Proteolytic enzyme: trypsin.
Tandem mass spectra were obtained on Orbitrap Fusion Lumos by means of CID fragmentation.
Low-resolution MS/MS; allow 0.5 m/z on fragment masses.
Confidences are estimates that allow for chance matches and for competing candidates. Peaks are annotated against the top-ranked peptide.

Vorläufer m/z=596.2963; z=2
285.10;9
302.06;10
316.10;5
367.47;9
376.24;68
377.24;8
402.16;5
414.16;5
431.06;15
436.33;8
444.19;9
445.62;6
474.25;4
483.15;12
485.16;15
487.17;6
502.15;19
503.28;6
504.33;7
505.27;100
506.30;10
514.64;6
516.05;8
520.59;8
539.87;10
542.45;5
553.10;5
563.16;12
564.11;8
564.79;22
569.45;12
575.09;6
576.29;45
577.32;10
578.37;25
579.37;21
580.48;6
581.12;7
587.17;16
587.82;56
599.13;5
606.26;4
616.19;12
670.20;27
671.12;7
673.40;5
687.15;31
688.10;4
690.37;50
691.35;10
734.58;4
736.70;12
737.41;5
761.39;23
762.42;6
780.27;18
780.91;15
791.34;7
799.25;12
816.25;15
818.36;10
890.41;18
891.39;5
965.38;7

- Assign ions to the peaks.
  {"376.24": "y_1 +K[TMT6plex]", "505.27": "y_2 +E", "576.29": "y_3 +A", "690.37": "y_4 +N", "761.39": "y_5 +A", "890.41": "y_6 +E", "302.06": "b_2 +WD", "431.06": "b_3 +E", "502.15": "b_4 +A", "616.19": "b_5 +N", "687.15": "b_6 +A", "816.25": "b_7 +E", "487.17": "y_2-H2O", "673.40": "y_4-NH3", "599.13": "b_5-NH3", "670.20": "b_6-NH3", "799.25": "b_7-NH3", "474.25": "a_4", "587.17": "parent-H2O(2+)", "377.24": "y_1 M+1", "506.30": "y_2 M+1", "577.32": "y_3 M+1", "671.12": "b_6-NH3 M+1", "688.10": "b_6 M+1", "691.35": "y_4 M+1", "762.42": "y_5 M+1", "891.39": "y_6 M+1"}

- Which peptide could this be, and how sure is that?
  * WDEANAEK[TMT6plex] [confident, 99%]

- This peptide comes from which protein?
  Oxysterol-binding protein 1 (OSBP, P22059), residues 729 to 736.

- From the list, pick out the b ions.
  b2, b3, b4, b5, b6 and b7.

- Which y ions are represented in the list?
  y1, y2, y3, y4, y5 and y6.

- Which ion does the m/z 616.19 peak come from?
  The peak at m/z 616.19 is b_5: the first 5 residues (WDEAN), charge 1+.